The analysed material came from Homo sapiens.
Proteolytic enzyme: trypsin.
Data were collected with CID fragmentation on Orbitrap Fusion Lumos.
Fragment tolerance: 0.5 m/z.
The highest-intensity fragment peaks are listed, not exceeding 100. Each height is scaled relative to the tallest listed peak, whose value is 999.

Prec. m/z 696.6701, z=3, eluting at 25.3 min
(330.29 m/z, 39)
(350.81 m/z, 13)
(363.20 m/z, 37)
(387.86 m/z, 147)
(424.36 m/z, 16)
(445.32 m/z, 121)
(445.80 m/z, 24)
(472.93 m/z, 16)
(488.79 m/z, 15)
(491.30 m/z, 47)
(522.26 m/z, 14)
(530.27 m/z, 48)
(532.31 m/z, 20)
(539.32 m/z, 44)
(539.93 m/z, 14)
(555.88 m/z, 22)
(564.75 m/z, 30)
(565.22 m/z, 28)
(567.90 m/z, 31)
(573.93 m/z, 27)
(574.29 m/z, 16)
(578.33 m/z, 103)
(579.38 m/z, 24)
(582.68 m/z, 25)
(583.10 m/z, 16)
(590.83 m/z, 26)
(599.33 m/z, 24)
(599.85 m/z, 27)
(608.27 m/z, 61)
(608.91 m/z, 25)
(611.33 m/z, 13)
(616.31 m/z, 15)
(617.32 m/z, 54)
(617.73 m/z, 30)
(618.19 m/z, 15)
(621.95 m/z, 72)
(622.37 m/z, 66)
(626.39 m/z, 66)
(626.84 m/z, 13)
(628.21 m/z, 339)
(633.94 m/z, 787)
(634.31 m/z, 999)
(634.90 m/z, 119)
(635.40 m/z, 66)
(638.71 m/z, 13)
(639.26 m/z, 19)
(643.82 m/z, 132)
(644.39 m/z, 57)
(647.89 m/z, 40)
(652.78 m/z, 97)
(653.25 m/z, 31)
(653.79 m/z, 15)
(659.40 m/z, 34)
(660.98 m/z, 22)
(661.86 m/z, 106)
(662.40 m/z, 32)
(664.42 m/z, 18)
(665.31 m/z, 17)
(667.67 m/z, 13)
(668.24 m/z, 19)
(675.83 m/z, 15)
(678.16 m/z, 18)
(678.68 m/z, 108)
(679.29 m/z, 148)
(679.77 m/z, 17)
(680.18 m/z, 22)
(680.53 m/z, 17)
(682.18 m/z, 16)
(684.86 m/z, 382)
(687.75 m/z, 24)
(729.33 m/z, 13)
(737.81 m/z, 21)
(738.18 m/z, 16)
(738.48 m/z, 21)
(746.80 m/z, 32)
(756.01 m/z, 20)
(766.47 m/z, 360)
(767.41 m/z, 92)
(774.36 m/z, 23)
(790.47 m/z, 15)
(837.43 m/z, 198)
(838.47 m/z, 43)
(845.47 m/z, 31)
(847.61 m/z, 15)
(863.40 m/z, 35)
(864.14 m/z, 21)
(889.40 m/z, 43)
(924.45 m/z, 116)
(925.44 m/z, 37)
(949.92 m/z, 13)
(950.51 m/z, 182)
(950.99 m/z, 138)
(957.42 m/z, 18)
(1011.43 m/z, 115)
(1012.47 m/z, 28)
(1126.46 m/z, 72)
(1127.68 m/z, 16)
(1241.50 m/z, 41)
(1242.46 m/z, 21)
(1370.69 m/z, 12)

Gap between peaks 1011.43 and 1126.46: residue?
For a gap of 115.03, the match is aspartate (D), with residue mass 115.03.

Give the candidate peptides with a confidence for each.
STPK[TMTpro]EDDSSASTSQSTR
Confidence: confident, 99%

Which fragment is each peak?
363.20 is y3; 491.30 is y4; 578.33 is y5; 679.29 is y6; 766.47 is y7; 837.43 is y8; 924.45 is y9; 1011.43 is y10; 1126.46 is y11; 1241.50 is y12; 950.51 is y15++; 634.31 is y15+++; 539.32 is b7++; 626.39 is b9++; 661.86 is b10++; 756.01 is b12++; 863.40 is b14++; 652.78 is b10-H2O++; 579.38 is y5 isotope; 767.41 is y7 isotope; 838.47 is y8 isotope; 925.44 is y9 isotope; 1012.47 is y10 isotope; 1242.46 is y12 isotope

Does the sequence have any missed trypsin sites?
Cleavage did not occur after K4; the total is 1.